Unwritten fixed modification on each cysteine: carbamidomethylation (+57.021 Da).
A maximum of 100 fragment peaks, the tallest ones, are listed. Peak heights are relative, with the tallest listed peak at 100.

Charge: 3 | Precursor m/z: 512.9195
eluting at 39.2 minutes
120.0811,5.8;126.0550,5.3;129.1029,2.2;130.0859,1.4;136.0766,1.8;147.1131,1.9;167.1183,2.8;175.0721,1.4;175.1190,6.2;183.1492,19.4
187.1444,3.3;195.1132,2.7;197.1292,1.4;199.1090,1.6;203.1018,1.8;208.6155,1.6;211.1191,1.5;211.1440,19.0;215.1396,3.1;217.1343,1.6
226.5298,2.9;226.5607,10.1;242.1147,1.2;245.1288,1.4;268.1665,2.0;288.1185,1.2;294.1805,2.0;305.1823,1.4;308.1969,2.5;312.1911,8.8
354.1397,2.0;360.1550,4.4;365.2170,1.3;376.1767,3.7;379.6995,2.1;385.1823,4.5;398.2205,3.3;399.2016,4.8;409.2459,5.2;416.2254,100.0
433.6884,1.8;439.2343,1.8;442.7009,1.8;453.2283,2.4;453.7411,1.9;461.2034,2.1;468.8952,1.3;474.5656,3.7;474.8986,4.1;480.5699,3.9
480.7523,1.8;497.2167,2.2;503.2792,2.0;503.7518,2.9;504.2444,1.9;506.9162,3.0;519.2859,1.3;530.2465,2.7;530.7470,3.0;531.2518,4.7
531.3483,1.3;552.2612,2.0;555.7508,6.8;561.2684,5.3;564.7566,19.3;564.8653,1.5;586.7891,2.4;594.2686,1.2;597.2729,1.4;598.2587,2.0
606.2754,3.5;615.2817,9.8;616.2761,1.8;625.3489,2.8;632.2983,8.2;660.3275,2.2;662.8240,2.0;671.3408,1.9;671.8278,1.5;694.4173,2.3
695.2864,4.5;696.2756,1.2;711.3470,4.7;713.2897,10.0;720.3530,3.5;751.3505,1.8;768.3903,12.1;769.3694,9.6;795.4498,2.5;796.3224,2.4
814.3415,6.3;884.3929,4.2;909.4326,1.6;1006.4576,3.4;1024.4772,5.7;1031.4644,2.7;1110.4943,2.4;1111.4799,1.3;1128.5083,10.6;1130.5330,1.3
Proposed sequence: PPLTPFDHTDPGSR
Confidence: very strong
Other possibilities: nothing close
Modified residues: none; Theoretical neutral mass: 1535.7369 Da; Precursor error: -0.1 ppm; Intensity explained: 76%; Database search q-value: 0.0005; Neutral mass: 1535.737 Da; Termini: one end was not made by the enzyme
Marked peaks: y4 (416.2254), PL-CO internal (183.1492), y10 2+ (564.7566), PL internal (211.1440), b7 (768.3903), y10 (1128.5083), PFDHTD internal (713.2897), y11 2+ (615.2817), y7 (769.3694), PLT internal (312.1911), y6 (632.2983), y10-H2O 2+ (555.7508), y1 (175.1190), imm F (120.0811), b10 2+ (561.2684), b4 (409.2459), y4-NH3 (399.2016), y13-H2O 2+ (711.3470), y5 (531.2518), y7 2+ (385.1823), PFD internal (360.1550), y8 (884.3929), y13 3+ (480.5699), y7-H2O 2+ (376.1767), y13 2+ (720.3530), y11-H2O 2+ (606.2754), y4-H2O (398.2205), LT-CO internal (187.1444), LT internal (215.1396), precursor-H2O 3+ (506.9162), b9 2+ (503.7518), a2 (167.1183), b2 (195.1132), y9 (1031.4644), b3 (308.1969), y10-H2O (1110.4943), b8 2+ (453.2283), PFDH internal (497.2167), TPFD internal (461.2034), y12-H2O 2+ (662.8240), DHT internal (354.1397), b10-H2O 2+ (552.2612), PFDHT internal (598.2587), PLT-H2O internal (294.1805), PLTPFD internal (671.3408), y8 2+ (442.7009), y7-H2O (751.3505), y8-H2O 2+ (433.6884), y4 2+ (208.6155), TP internal (199.1090), y12 2+ (671.8278), LT-H2O internal (197.1292), y2-NH3 (245.1288), y10-NH3 (1111.4799), PGS internal (242.1147)

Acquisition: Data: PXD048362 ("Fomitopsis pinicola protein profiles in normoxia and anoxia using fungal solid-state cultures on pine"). The specimen is from Fomitopsis pinicola. Digestion enzyme: trypsin. These spectra were measured on Orbitrap Exploris 480.